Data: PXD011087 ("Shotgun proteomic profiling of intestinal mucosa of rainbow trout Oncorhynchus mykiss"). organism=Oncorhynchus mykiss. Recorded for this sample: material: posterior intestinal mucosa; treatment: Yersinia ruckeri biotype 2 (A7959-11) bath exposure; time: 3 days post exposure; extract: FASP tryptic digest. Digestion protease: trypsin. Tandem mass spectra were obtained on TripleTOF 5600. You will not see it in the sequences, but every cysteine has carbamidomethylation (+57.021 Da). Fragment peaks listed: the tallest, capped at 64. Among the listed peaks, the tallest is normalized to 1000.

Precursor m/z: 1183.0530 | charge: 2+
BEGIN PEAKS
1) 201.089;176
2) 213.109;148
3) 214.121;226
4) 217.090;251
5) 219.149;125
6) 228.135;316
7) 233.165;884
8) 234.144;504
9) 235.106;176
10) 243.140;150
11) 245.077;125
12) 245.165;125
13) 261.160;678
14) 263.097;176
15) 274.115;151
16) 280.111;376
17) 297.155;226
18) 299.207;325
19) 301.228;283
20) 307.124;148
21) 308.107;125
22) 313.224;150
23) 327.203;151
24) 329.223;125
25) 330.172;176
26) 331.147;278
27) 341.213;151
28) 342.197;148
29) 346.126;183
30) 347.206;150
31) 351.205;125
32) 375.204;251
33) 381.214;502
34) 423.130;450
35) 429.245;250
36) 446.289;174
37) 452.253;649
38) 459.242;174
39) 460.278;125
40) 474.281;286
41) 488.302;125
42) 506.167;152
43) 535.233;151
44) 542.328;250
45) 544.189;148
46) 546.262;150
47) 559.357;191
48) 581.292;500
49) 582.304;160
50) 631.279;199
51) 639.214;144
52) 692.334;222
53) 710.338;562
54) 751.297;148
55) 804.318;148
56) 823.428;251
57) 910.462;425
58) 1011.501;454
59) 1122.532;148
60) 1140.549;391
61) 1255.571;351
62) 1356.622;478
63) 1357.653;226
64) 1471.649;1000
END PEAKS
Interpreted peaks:
ion	m/z
y2	234.144
y3	381.214
y4	452.253
y5	581.292
y6	710.338
y7	823.428
y8	910.462
y9	1011.501
y10	1140.549
y11	1255.571
y12	1356.622
y13	1471.649
b2	261.160
y6-H2O	692.334
y10-H2O	1122.532
a2	233.165
int. EA	201.089
int. VGG	214.121
int. GGL	228.135
int. DE	245.077
int. CF-CO	280.111
int. CF	308.107
int. VGGL	327.203
int. GLC	331.147
int. TDE	346.126
Peptide matches:
#1 LFVGGLCFDTDETSLEEAFSK (99%)
PTMs: only the fixed ones
Chemical formula: C105H157N23O37S
Bond coverage: 13 of 20
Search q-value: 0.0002